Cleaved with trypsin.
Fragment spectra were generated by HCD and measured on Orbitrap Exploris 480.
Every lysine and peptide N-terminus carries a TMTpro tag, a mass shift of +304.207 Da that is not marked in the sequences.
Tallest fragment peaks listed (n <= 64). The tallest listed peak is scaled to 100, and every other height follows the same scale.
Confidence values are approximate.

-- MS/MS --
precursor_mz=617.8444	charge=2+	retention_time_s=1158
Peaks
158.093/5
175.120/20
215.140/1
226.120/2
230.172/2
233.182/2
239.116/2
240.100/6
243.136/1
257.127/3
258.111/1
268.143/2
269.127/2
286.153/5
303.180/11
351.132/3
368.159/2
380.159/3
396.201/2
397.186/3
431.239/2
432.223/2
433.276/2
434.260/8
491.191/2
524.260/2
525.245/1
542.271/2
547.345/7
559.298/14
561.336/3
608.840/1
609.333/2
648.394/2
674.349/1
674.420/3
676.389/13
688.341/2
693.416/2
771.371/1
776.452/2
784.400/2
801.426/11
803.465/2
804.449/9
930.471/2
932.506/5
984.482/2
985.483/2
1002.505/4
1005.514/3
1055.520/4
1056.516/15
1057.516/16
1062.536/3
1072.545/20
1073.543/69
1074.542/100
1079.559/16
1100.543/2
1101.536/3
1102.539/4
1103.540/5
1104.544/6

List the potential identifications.
  ELEQQQR (99%)

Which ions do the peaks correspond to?
175.120: y1
303.180: y2
431.239: y3
559.298: y4
688.341: y5
801.426: y6
434.260: b1
547.345: b2
676.389: b3
804.449: b4
932.506: b5
158.093: y1-NH3
286.153: y2-NH3
542.271: y4-NH3
784.400: y6-NH3
648.394: a3
776.452: a4
608.840: prec-H2O²⁺
609.333: prec-NH3²⁺

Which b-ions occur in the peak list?
b1, b2, b3, b4 and b5.